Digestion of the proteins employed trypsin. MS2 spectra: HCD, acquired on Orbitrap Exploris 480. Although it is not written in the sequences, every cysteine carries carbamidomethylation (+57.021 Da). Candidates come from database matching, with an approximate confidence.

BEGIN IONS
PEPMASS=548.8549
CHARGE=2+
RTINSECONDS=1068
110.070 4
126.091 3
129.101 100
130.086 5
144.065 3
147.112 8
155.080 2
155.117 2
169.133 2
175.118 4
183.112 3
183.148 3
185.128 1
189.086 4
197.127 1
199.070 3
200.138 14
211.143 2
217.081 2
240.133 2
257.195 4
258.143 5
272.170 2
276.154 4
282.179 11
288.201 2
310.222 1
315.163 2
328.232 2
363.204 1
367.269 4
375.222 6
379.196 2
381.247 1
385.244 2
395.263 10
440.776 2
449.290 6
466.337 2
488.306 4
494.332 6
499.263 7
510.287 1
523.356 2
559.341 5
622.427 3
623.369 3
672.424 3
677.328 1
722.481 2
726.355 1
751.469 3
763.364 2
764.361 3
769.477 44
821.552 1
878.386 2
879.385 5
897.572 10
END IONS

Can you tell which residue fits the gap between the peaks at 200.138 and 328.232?
The spacing of 128.094 matches lysine (K), whose residue mass is 128.095.

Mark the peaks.
y1-H2O+ (129.10), y1-NH3+ (130.09), y1+ (147.11), b2-NH3+ (183.11), b2+ (200.14), y2-H2O+ (258.14), y2+ (276.15), int(PIA) (282.18), b3-H2O+ (310.22), b3+ (328.23), y3+ (375.22), y7++ (385.24), int(PIAI) (395.26), y8-NH3++ (440.78), y8++ (449.29), y4+ (488.31), int(PIAIV) (494.33), y5+ (559.34), int(PIAIVE) (623.37), y6+ (672.42), y7-H2O+ (751.47), y7+ (769.48), b8+ (821.55), y8+ (897.57)

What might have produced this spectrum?
AKKPIAIVEK - confident